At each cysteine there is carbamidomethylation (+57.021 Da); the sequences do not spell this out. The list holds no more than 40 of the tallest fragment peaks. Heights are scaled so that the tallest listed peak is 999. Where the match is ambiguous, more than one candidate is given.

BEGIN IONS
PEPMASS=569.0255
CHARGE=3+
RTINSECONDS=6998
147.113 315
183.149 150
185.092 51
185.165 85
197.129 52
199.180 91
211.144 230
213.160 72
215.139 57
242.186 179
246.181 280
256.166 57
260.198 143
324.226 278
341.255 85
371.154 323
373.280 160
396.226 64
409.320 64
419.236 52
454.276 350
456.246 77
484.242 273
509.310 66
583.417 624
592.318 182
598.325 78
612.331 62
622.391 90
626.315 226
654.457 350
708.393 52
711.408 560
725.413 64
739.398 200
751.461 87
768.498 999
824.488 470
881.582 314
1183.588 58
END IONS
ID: LKVPSGEIINAPLLLK
Match confidence: 0.99
Modified residues: none
Elemental formula: C80H141N19O21
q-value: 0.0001
Protein: Putative N-acetylneuraminic acid synthetase (neuB, Q6MMF1)
Location: 115-130
Protein's organism: Bdellovibrio bacteriovorus
Peak annotations: 768.498: y7, 583.417: y5, 711.408: b7, 824.488: b8, 654.457: y6, 371.154: internal PSGE, 147.113: y1, 881.582: y8, 324.226: b3-NH3, 484.242: internal PSGEI, 211.144: b4-NH3^2+, 242.186: b2, 373.280: y3, 260.198: y2, 341.255: b3, 396.226: internal INAP, 197.129: internal VP, 185.092: internal PS

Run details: Sample conditions: organism: Bdellovibrio bacteriovorus; material: cells; extract: whole cell extract; method: Q Exactive, HCD, 120 min gradient. Digestion was done with trypsin. Fragmentation was carried out by HCD.